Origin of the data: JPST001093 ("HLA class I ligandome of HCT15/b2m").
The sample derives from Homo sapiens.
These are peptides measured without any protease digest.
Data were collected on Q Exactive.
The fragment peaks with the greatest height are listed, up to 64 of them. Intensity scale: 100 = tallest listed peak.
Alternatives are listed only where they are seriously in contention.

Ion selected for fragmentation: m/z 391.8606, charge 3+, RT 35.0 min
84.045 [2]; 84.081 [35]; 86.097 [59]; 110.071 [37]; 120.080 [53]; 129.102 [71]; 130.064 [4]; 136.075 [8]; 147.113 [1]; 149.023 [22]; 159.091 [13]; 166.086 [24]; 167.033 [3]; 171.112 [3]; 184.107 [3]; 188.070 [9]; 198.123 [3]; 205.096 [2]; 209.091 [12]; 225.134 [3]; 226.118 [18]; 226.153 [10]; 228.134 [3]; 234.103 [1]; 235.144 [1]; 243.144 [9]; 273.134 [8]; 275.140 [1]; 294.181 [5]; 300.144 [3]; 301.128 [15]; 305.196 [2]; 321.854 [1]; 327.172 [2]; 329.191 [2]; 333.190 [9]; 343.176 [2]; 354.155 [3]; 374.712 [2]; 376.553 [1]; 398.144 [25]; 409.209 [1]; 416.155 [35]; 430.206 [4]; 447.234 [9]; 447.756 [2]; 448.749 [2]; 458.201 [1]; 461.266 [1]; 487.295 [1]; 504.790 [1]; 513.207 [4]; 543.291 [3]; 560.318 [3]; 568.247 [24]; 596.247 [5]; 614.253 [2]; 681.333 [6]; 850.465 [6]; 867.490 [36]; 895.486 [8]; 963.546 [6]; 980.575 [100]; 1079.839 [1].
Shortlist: {"HYDPTINKW": "99%"}
Mods: none
Intensity explained: 36%
Bonds covered: 7 of 8
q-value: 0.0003
Source protein: Ectoderm-neural cortex protein 1 (ENC1, O14682)
Location: 416-424
Residues whose order the peaks leave open: H1-Y2
Ions assigned: 86.097: L/I immonium, 110.071: H immonium, 84.081: K-NH3 immonium, 416.155: b3, 398.144: b3-H2O, 301.128: b2, 159.091: W immonium, 333.190: y2, 447.234: y3, 273.134: a2, 136.075: Y immonium, 596.247: b5-H2O, 430.206: y3-NH3, 513.207: b4, 543.291: y4-NH3, 560.318: y4, 205.096: y1, 614.253: b5